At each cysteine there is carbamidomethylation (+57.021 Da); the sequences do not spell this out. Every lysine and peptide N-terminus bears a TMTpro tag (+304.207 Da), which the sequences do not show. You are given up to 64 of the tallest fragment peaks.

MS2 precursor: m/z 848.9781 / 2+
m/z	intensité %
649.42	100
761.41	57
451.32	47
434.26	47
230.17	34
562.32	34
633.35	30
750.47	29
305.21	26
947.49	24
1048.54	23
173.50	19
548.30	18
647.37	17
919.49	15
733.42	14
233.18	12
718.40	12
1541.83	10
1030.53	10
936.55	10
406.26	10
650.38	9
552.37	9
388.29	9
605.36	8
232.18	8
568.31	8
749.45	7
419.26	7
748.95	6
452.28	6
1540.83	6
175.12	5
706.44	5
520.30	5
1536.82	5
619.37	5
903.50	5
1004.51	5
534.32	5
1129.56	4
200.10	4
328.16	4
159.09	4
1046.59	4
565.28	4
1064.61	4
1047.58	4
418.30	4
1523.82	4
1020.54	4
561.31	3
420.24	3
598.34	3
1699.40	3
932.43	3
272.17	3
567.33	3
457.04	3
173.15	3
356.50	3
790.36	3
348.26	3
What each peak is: y1 +K at 451.32, y2 +T at 552.37, y3 +P at 649.42, y4 +T at 750.47, y5 +W at 936.55, y6 +Q at 1064.61, b1 +E at 434.26, b2 +Q at 562.32, b3 +A at 633.35, b4 +Q at 761.41, b5 +W at 947.49, b6 +T at 1048.54, y6-H2O at 1046.59, y6-NH3 at 1047.58, b6-H2O at 1030.53, a1 at 406.26, a2 at 534.32, a3 at 605.36, a4 at 733.42, a5 at 919.49, a6 at 1020.54, int(QA) at 200.10, int(QAQ) at 328.16, imm(W) at 159.09, intact tag at 305.21
Rank 1: EQAQWTPTK [secure, 99%]
Elemental formula: C64[13C]14H123N15[15N]4O22
Error: -1.5 ppm
Share of listed intensity explained: 65%

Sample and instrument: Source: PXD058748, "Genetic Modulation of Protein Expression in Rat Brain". In terms of species, the sample is from Rattus norvegicus. Conditions of this sample: material: whole brain. The enzyme used for digestion was trypsin. Peptides were fragmented with HCD and the spectra were recorded on Orbitrap Fusion.